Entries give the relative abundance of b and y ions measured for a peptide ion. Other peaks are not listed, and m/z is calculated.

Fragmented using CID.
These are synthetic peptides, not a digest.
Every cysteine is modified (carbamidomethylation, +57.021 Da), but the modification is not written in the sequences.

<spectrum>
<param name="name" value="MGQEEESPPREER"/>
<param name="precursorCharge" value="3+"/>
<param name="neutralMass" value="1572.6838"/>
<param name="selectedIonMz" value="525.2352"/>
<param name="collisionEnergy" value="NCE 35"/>
<peak_list>
<p mz="175.119" intensity="200" label="y1"/>
<p mz="189.069" intensity="355" label="b2"/>
<p mz="217.106" intensity="201" label="y3++"/>
<p mz="295.156" intensity="80" label="y4++"/>
<p mz="304.162" intensity="938" label="y2"/>
<p mz="317.128" intensity="793" label="b3"/>
<p mz="343.683" intensity="166" label="y5++"/>
<p mz="392.209" intensity="2683" label="y6++"/>
<p mz="433.204" intensity="75" label="y3"/>
<p mz="435.725" intensity="2920" label="y7++"/>
<p mz="446.170" intensity="760" label="b4"/>
<p mz="500.246" intensity="2314" label="y8++"/>
<p mz="564.768" intensity="3057" label="y9++"/>
<p mz="571.251" intensity="50" label="b10++"/>
<p mz="575.213" intensity="324" label="b5"/>
<p mz="589.305" intensity="159" label="y4"/>
<p mz="629.289" intensity="5630" label="y10++"/>
<p mz="635.772" intensity="961" label="b11++"/>
<p mz="686.358" intensity="233" label="y5"/>
<p mz="693.318" intensity="2372" label="y11++"/>
<p mz="700.293" intensity="396" label="b12++"/>
<p mz="704.256" intensity="1848" label="b6"/>
<p mz="721.829" intensity="10000" label="y12++"/>
<p mz="783.411" intensity="33" label="y6"/>
<p mz="791.288" intensity="378" label="b7"/>
<p mz="870.443" intensity="48" label="y7"/>
<p mz="888.340" intensity="17" label="b8"/>
<p mz="985.393" intensity="3" label="b9"/>
<p mz="1141.494" intensity="12" label="b10"/>
<p mz="1270.537" intensity="3" label="b11"/>
</peak_list>
</spectrum>

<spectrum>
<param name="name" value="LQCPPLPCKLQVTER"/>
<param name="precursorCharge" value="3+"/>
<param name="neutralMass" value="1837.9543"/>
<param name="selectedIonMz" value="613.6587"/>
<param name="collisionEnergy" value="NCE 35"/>
<peak_list>
<p mz="175.119" intensity="4" label="y1"/>
<p mz="242.150" intensity="1065" label="b2"/>
<p mz="304.162" intensity="22" label="y2"/>
<p mz="373.214" intensity="26" label="y6++"/>
<p mz="402.181" intensity="1371" label="b3"/>
<p mz="405.209" intensity="96" label="y3"/>
<p mz="437.261" intensity="28" label="y7++"/>
<p mz="499.233" intensity="23" label="b4"/>
<p mz="504.278" intensity="163" label="y4"/>
<p mz="517.277" intensity="37" label="y8++"/>
<p mz="547.778" intensity="23" label="b9++"/>
<p mz="565.803" intensity="1013" label="y9++"/>
<p mz="596.286" intensity="122" label="b5"/>
<p mz="604.320" intensity="196" label="b10++"/>
<p mz="622.345" intensity="26" label="y10++"/>
<p mz="632.336" intensity="110" label="y5"/>
<p mz="668.349" intensity="97" label="b11++"/>
<p mz="670.871" intensity="449" label="y11++"/>
<p mz="709.370" intensity="418" label="b6"/>
<p mz="717.883" intensity="89" label="b12++"/>
<p mz="719.398" intensity="7739" label="y12++"/>
<p mz="745.420" intensity="82" label="y6"/>
<p mz="799.413" intensity="10000" label="y13++"/>
<p mz="806.423" intensity="28" label="b7"/>
<p mz="832.929" intensity="30" label="b14++"/>
<p mz="863.442" intensity="171" label="y14++"/>
<p mz="873.515" intensity="20" label="y7"/>
<p mz="966.454" intensity="27" label="b8"/>
<p mz="1033.546" intensity="14" label="y8"/>
<p mz="1094.549" intensity="11" label="b9"/>
<p mz="1130.599" intensity="65" label="y9"/>
<p mz="1207.633" intensity="1" label="b10"/>
<p mz="1243.683" intensity="5" label="y10"/>
<p mz="1340.735" intensity="8" label="y11"/>
</peak_list>
</spectrum>

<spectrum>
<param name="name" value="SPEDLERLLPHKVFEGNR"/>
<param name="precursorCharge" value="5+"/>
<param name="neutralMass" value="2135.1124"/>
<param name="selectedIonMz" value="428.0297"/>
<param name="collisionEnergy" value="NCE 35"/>
<peak_list>
<p mz="145.085" intensity="5" label="y2++"/>
<p mz="173.595" intensity="265" label="y3++"/>
<p mz="175.119" intensity="354" label="y1"/>
<p mz="185.092" intensity="1438" label="b2"/>
<p mz="238.117" intensity="36" label="y4++"/>
<p mz="283.824" intensity="76" label="y7+++"/>
<p mz="289.162" intensity="513" label="y2"/>
<p mz="311.651" intensity="342" label="y5++"/>
<p mz="314.135" intensity="662" label="b3"/>
<p mz="329.510" intensity="291" label="y8+++"/>
<p mz="346.183" intensity="4321" label="y3"/>
<p mz="361.185" intensity="111" label="y6++"/>
<p mz="361.861" intensity="3611" label="y9+++"/>
<p mz="399.556" intensity="774" label="y10+++"/>
<p mz="414.198" intensity="825" label="b7++"/>
<p mz="429.162" intensity="22" label="b4"/>
<p mz="437.251" intensity="1359" label="y11+++"/>
<p mz="470.740" intensity="1174" label="b8++"/>
<p mz="472.593" intensity="111" label="b12+++"/>
<p mz="475.226" intensity="1390" label="y4"/>
<p mz="489.284" intensity="5879" label="y12+++"/>
<p mz="493.762" intensity="3054" label="y8++"/>
<p mz="505.616" intensity="538" label="b13+++"/>
<p mz="527.282" intensity="844" label="b9++"/>
<p mz="532.299" intensity="646" label="y13+++"/>
<p mz="542.246" intensity="10000" label="b5"/>
<p mz="542.288" intensity="10000" label="y9++"/>
<p mz="554.638" intensity="144" label="b14+++"/>
<p mz="569.993" intensity="1744" label="y14+++"/>
<p mz="575.809" intensity="182" label="b10++"/>
<p mz="608.336" intensity="2401" label="y15+++"/>
<p mz="616.660" intensity="259" label="b16+++"/>
<p mz="622.294" intensity="1506" label="y5"/>
<p mz="644.338" intensity="51" label="b11++"/>
<p mz="651.350" intensity="1412" label="y16+++"/>
<p mz="655.372" intensity="178" label="y11++"/>
<p mz="671.288" intensity="108" label="b6"/>
<p mz="683.701" intensity="18" label="y17+++"/>
<p mz="721.363" intensity="1438" label="y6"/>
<p mz="733.423" intensity="8" label="y12++"/>
<p mz="827.389" intensity="83" label="b7"/>
<p mz="831.454" intensity="33" label="b14++"/>
<p mz="849.458" intensity="429" label="y7"/>
<p mz="854.486" intensity="59" label="y14++"/>
<p mz="940.473" intensity="167" label="b8"/>
<p mz="976.521" intensity="4" label="y16++"/>
<p mz="986.517" intensity="17" label="y8"/>
<p mz="1053.557" intensity="47" label="b9"/>
</peak_list>
</spectrum>

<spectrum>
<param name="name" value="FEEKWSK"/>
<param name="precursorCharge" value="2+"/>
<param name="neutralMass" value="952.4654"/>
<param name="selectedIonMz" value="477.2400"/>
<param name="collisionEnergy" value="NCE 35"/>
<peak_list>
<p mz="147.113" intensity="278" label="y1"/>
<p mz="234.145" intensity="577" label="y2"/>
<p mz="277.118" intensity="3696" label="b2"/>
<p mz="339.184" intensity="304" label="y5++"/>
<p mz="403.706" intensity="681" label="y6++"/>
<p mz="404.187" intensity="150" label="b6++"/>
<p mz="406.161" intensity="721" label="b3"/>
<p mz="420.224" intensity="1682" label="y3"/>
<p mz="534.256" intensity="409" label="b4"/>
<p mz="548.319" intensity="1713" label="y4"/>
<p mz="677.362" intensity="10000" label="y5"/>
<p mz="720.335" intensity="726" label="b5"/>
<p mz="806.404" intensity="1688" label="y6"/>
<p mz="807.367" intensity="1656" label="b6"/>
</peak_list>
</spectrum>

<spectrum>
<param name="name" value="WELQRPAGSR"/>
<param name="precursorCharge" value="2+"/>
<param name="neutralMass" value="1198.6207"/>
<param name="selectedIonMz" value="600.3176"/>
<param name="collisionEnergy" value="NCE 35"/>
<peak_list>
<p mz="175.119" intensity="350" label="y1"/>
<p mz="244.135" intensity="492" label="y5++"/>
<p mz="262.151" intensity="177" label="y2"/>
<p mz="316.129" intensity="1376" label="b2"/>
<p mz="319.172" intensity="253" label="y3"/>
<p mz="322.185" intensity="261" label="y6++"/>
<p mz="357.190" intensity="90" label="b5++"/>
<p mz="386.215" intensity="190" label="y7++"/>
<p mz="390.210" intensity="237" label="y4"/>
<p mz="429.213" intensity="361" label="b3"/>
<p mz="441.235" intensity="50" label="b7++"/>
<p mz="442.757" intensity="10000" label="y8++"/>
<p mz="487.262" intensity="4954" label="y5"/>
<p mz="507.278" intensity="676" label="y9++"/>
<p mz="513.262" intensity="145" label="b9++"/>
<p mz="557.272" intensity="583" label="b4"/>
<p mz="643.363" intensity="220" label="y6"/>
<p mz="713.373" intensity="2096" label="b5"/>
<p mz="771.422" intensity="135" label="y7"/>
<p mz="810.426" intensity="577" label="b6"/>
<p mz="881.463" intensity="290" label="b7"/>
<p mz="884.506" intensity="130" label="y8"/>
<p mz="938.484" intensity="264" label="b8"/>
<p mz="1013.549" intensity="37" label="y9"/>
<p mz="1025.516" intensity="951" label="b9"/>
</peak_list>
</spectrum>

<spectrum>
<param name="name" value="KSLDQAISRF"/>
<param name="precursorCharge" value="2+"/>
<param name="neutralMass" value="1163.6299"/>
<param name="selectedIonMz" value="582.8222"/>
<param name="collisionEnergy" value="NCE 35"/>
<peak_list>
<p mz="166.086" intensity="269" label="y1"/>
<p mz="216.134" intensity="182" label="b2"/>
<p mz="297.174" intensity="47" label="y5++"/>
<p mz="322.174" intensity="598" label="b6++"/>
<p mz="322.187" intensity="598" label="y2"/>
<p mz="329.218" intensity="329" label="b3"/>
<p mz="409.219" intensity="2605" label="y3"/>
<p mz="418.717" intensity="59" label="y7++"/>
<p mz="422.232" intensity="133" label="b8++"/>
<p mz="444.245" intensity="6528" label="b4"/>
<p mz="475.259" intensity="15" label="y8++"/>
<p mz="500.283" intensity="7734" label="b9++"/>
<p mz="522.303" intensity="2246" label="y4"/>
<p mz="572.304" intensity="393" label="b5"/>
<p mz="593.341" intensity="2708" label="y5"/>
<p mz="643.341" intensity="665" label="b6"/>
<p mz="721.399" intensity="10000" label="y6"/>
<p mz="756.425" intensity="1182" label="b7"/>
<p mz="836.426" intensity="3220" label="y7"/>
<p mz="843.457" intensity="352" label="b8"/>
<p mz="949.510" intensity="2578" label="y8"/>
<p mz="999.558" intensity="32" label="b9"/>
<p mz="1036.542" intensity="7695" label="y9"/>
</peak_list>
</spectrum>

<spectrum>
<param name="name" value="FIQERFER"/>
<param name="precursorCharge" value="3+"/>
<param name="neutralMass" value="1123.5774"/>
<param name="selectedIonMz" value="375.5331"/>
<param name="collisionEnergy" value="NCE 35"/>
<peak_list>
<p mz="175.119" intensity="531" label="y1"/>
<p mz="226.119" intensity="22" label="y3++"/>
<p mz="261.160" intensity="942" label="b2"/>
<p mz="304.162" intensity="142" label="y2"/>
<p mz="304.169" intensity="142" label="y4++"/>
<p mz="337.685" intensity="81" label="b5++"/>
<p mz="368.690" intensity="698" label="y5++"/>
<p mz="389.218" intensity="61" label="b3"/>
<p mz="411.219" intensity="7" label="b6++"/>
<p mz="432.720" intensity="10000" label="y6++"/>
<p mz="451.230" intensity="81" label="y3"/>
<p mz="475.740" intensity="252" label="b7++"/>
<p mz="489.262" intensity="1830" label="y7++"/>
<p mz="518.261" intensity="23" label="b4"/>
<p mz="607.331" intensity="8" label="y4"/>
<p mz="674.362" intensity="2" label="b5"/>
<p mz="821.430" intensity="2" label="b6"/>
<p mz="864.432" intensity="2" label="y6"/>
</peak_list>
</spectrum>

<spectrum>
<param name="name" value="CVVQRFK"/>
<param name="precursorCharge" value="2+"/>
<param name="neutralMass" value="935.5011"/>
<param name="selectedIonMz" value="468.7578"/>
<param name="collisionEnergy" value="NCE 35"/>
<peak_list>
<p mz="147.113" intensity="271" label="y1"/>
<p mz="260.106" intensity="2996" label="b2"/>
<p mz="289.674" intensity="70" label="y4++"/>
<p mz="294.181" intensity="482" label="y2"/>
<p mz="322.171" intensity="516" label="b5++"/>
<p mz="339.208" intensity="859" label="y5++"/>
<p mz="359.175" intensity="1147" label="b3"/>
<p mz="388.742" intensity="609" label="y6++"/>
<p mz="395.705" intensity="630" label="b6++"/>
<p mz="450.282" intensity="2285" label="y3"/>
<p mz="487.233" intensity="149" label="b4"/>
<p mz="578.341" intensity="3762" label="y4"/>
<p mz="643.334" intensity="891" label="b5"/>
<p mz="677.409" intensity="10000" label="y5"/>
<p mz="776.478" intensity="349" label="y6"/>
<p mz="790.403" intensity="1378" label="b6"/>
</peak_list>
</spectrum>

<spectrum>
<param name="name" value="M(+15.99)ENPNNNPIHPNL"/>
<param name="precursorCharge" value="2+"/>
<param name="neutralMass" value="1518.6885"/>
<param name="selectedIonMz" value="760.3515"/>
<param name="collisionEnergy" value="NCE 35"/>
<peak_list>
<p mz="246.145" intensity="136" label="y2"/>
<p mz="277.085" intensity="1302" label="b2"/>
<p mz="343.198" intensity="3049" label="y3"/>
<p mz="391.128" intensity="2478" label="b3"/>
<p mz="480.257" intensity="1635" label="y4"/>
<p mz="488.181" intensity="88" label="b4"/>
<p mz="516.765" intensity="61" label="y9++"/>
<p mz="565.291" intensity="1515" label="y10++"/>
<p mz="589.256" intensity="182" label="b10++"/>
<p mz="593.341" intensity="222" label="y5"/>
<p mz="602.224" intensity="337" label="b5"/>
<p mz="622.313" intensity="3179" label="y11++"/>
<p mz="637.783" intensity="77" label="b11++"/>
<p mz="686.834" intensity="268" label="y12++"/>
<p mz="690.393" intensity="10000" label="y6"/>
<p mz="694.804" intensity="1180" label="b12++"/>
<p mz="716.267" intensity="1422" label="b6"/>
<p mz="804.436" intensity="2629" label="y7"/>
<p mz="830.310" intensity="3901" label="b7"/>
<p mz="918.479" intensity="1057" label="y8"/>
<p mz="927.362" intensity="106" label="b8"/>
<p mz="1032.522" intensity="397" label="y9"/>
<p mz="1040.447" intensity="1525" label="b9"/>
<p mz="1129.575" intensity="9106" label="y10"/>
<p mz="1177.505" intensity="4888" label="b10"/>
<p mz="1243.618" intensity="1626" label="y11"/>
<p mz="1274.558" intensity="17" label="b11"/>
<p mz="1372.660" intensity="45" label="y12"/>
</peak_list>
</spectrum>

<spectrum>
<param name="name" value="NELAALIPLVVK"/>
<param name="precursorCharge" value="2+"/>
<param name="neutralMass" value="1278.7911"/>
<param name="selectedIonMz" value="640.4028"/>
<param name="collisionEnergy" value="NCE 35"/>
<peak_list>
<p mz="244.093" intensity="1532" label="b2"/>
<p mz="246.181" intensity="699" label="y2"/>
<p mz="345.250" intensity="357" label="y3"/>
<p mz="357.177" intensity="2805" label="b3"/>
<p mz="391.281" intensity="40" label="y7++"/>
<p mz="426.799" intensity="95" label="y8++"/>
<p mz="428.214" intensity="2932" label="b4"/>
<p mz="458.334" intensity="189" label="y4"/>
<p mz="462.318" intensity="52" label="y9++"/>
<p mz="499.251" intensity="2183" label="b5"/>
<p mz="555.386" intensity="7759" label="y5"/>
<p mz="583.381" intensity="239" label="y11++"/>
<p mz="612.335" intensity="6860" label="b6"/>
<p mz="668.471" intensity="10000" label="y6"/>
<p mz="725.419" intensity="5859" label="b7"/>
<p mz="781.555" intensity="5762" label="y7"/>
<p mz="822.472" intensity="164" label="b8"/>
<p mz="852.592" intensity="6021" label="y8"/>
<p mz="923.629" intensity="4656" label="y9"/>
<p mz="935.556" intensity="323" label="b9"/>
<p mz="1034.625" intensity="1475" label="b10"/>
<p mz="1036.713" intensity="945" label="y10"/>
<p mz="1133.693" intensity="770" label="b11"/>
<p mz="1165.755" intensity="6" label="y11"/>
</peak_list>
</spectrum>

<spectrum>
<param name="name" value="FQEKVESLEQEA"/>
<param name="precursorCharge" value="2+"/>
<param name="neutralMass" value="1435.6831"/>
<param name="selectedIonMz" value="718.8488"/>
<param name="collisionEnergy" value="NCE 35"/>
<peak_list>
<p mz="219.098" intensity="168" label="y2"/>
<p mz="276.134" intensity="693" label="b2"/>
<p mz="347.156" intensity="692" label="y3"/>
<p mz="381.195" intensity="57" label="b6++"/>
<p mz="405.177" intensity="641" label="b3"/>
<p mz="476.199" intensity="865" label="y4"/>
<p mz="481.253" intensity="99" label="b8++"/>
<p mz="533.272" intensity="803" label="b4"/>
<p mz="545.774" intensity="486" label="b9++"/>
<p mz="581.285" intensity="174" label="y10++"/>
<p mz="589.283" intensity="653" label="y5"/>
<p mz="609.804" intensity="2347" label="b10++"/>
<p mz="632.340" intensity="1908" label="b5"/>
<p mz="645.315" intensity="406" label="y11++"/>
<p mz="674.325" intensity="10000" label="b11++"/>
<p mz="676.315" intensity="2295" label="y6"/>
<p mz="761.383" intensity="4021" label="b6"/>
<p mz="805.357" intensity="881" label="y7"/>
<p mz="848.415" intensity="1117" label="b7"/>
<p mz="904.426" intensity="555" label="y8"/>
<p mz="961.499" intensity="4644" label="b8"/>
<p mz="1032.521" intensity="461" label="y9"/>
<p mz="1090.542" intensity="3286" label="b9"/>
<p mz="1161.563" intensity="1356" label="y10"/>
<p mz="1218.600" intensity="1742" label="b10"/>
<p mz="1289.622" intensity="14" label="y11"/>
<p mz="1347.643" intensity="11" label="b11"/>
</peak_list>
</spectrum>

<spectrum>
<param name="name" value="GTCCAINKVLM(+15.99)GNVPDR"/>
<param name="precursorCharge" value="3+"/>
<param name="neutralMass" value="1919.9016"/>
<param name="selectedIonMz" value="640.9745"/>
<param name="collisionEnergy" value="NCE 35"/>
<peak_list>
<p mz="290.146" intensity="200" label="y2"/>
<p mz="319.107" intensity="176" label="b3"/>
<p mz="329.169" intensity="33" label="y6++"/>
<p mz="387.199" intensity="8779" label="y3"/>
<p mz="402.687" intensity="955" label="y7++"/>
<p mz="453.202" intensity="401" label="b8++"/>
<p mz="459.229" intensity="2095" label="y8++"/>
<p mz="479.138" intensity="180" label="b4"/>
<p mz="486.267" intensity="1405" label="y4"/>
<p mz="502.736" intensity="1849" label="b9++"/>
<p mz="508.763" intensity="444" label="y9++"/>
<p mz="550.175" intensity="2279" label="b5"/>
<p mz="559.278" intensity="3035" label="b10++"/>
<p mz="572.811" intensity="762" label="y10++"/>
<p mz="600.310" intensity="1486" label="y5"/>
<p mz="629.832" intensity="8633" label="y11++"/>
<p mz="632.796" intensity="6245" label="b11++"/>
<p mz="657.331" intensity="4011" label="y6"/>
<p mz="661.307" intensity="964" label="b12++"/>
<p mz="663.259" intensity="484" label="b6"/>
<p mz="686.374" intensity="1538" label="y12++"/>
<p mz="718.328" intensity="1981" label="b13++"/>
<p mz="721.893" intensity="735" label="y13++"/>
<p mz="767.862" intensity="10000" label="b14++"/>
<p mz="777.302" intensity="215" label="b7"/>
<p mz="801.908" intensity="2130" label="y14++"/>
<p mz="804.367" intensity="3538" label="y7"/>
<p mz="816.389" intensity="355" label="b15++"/>
<p mz="881.923" intensity="627" label="y15++"/>
<p mz="905.397" intensity="324" label="b8"/>
<p mz="917.451" intensity="1588" label="y8"/>
<p mz="932.447" intensity="80" label="y16++"/>
<p mz="1004.465" intensity="1188" label="b9"/>
<p mz="1016.519" intensity="2180" label="y9"/>
<p mz="1117.549" intensity="670" label="b10"/>
<p mz="1144.614" intensity="32" label="y10"/>
<p mz="1258.657" intensity="18" label="y11"/>
<p mz="1321.606" intensity="70" label="b12"/>
</peak_list>
</spectrum>

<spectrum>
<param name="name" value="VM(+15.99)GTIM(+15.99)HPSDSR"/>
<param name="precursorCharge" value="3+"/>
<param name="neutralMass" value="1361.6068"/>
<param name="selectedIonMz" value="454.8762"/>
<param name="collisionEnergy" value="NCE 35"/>
<peak_list>
<p mz="175.119" intensity="47" label="y1"/>
<p mz="189.093" intensity="12" label="y3++"/>
<p mz="247.111" intensity="771" label="b2"/>
<p mz="262.151" intensity="3760" label="y2"/>
<p mz="281.135" intensity="746" label="y5++"/>
<p mz="304.133" intensity="63" label="b3"/>
<p mz="349.664" intensity="142" label="y6++"/>
<p mz="377.178" intensity="105" label="y3"/>
<p mz="401.683" intensity="696" label="b7++"/>
<p mz="405.180" intensity="176" label="b4"/>
<p mz="423.182" intensity="351" label="y7++"/>
<p mz="450.209" intensity="37" label="b8++"/>
<p mz="464.210" intensity="83" label="y4"/>
<p mz="479.724" intensity="387" label="y8++"/>
<p mz="493.725" intensity="43" label="b9++"/>
<p mz="518.264" intensity="170" label="b5"/>
<p mz="530.248" intensity="297" label="y9++"/>
<p mz="551.239" intensity="4607" label="b10++"/>
<p mz="558.759" intensity="10000" label="y10++"/>
<p mz="561.263" intensity="995" label="y5"/>
<p mz="632.276" intensity="2371" label="y11++"/>
<p mz="665.300" intensity="80" label="b6"/>
<p mz="698.322" intensity="252" label="y6"/>
<p mz="802.359" intensity="184" label="b7"/>
<p mz="845.357" intensity="43" label="y7"/>
<p mz="1059.489" intensity="4" label="y9"/>
<p mz="1116.510" intensity="4" label="y10"/>
</peak_list>
</spectrum>